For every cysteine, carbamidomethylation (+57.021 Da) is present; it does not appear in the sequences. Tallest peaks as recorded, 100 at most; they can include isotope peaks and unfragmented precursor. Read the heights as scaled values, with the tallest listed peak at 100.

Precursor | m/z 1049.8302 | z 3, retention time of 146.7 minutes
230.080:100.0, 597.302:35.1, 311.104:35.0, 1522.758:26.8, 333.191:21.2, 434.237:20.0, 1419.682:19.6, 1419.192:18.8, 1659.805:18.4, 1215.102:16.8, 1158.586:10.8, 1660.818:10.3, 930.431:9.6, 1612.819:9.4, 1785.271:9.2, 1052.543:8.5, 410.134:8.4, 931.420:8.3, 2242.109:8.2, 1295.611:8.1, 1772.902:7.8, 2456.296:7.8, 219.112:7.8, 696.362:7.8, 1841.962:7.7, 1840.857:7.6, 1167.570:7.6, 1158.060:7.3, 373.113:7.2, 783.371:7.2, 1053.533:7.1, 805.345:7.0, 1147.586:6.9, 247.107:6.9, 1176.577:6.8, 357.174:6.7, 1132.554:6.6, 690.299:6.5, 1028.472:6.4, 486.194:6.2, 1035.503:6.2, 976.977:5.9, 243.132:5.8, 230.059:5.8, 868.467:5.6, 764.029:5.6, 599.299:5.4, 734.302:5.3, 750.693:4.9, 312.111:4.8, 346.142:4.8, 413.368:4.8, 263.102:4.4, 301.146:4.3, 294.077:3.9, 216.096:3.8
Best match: YM[+15.9949]FDFLDDQALLHNIQDQEVVYTWK
Probability: 99%
Modified residues: oxidation on M2; Molecular formula: C145H207N33O44S; Calculated monoisotopic mass: 3146.4695 Da; Precursor error: -0.2 ppm; Bonds covered: 12 of 24; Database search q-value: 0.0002; Protein: PLXNA (MEDL_1020, A0A8S3PQ76); Protein positions: 1311-1335; Protein's organism: Mytilus edulis
Peak assignments:
333.191 → y2 +WK
434.237 → y3 +T
597.302 → y4 +Y
696.362 → y5 +V
1052.543 → y8 +QEV
1167.570 → y9 +D
1295.611 → y10 +Q
1522.758 → y12 +NI
1659.805 → y13 +H
1772.902 → y14 +L
1158.060 → y19^2
1419.192 → y23^2
311.104 → b2 +YM[+15.9949]
1035.503 → y8-NH3
247.107 → b2-CH4SO
357.174 → int. IQD
410.134 → int. M[+15.9949]FD
312.111 → b2 isotope
1419.682 → y23^2 isotope
1660.818 → y13 isotope

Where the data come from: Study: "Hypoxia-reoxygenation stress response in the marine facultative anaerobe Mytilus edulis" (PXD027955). Source species: Mytilus edulis. Proteolysis was carried out with trypsin. The data come from Q Exactive.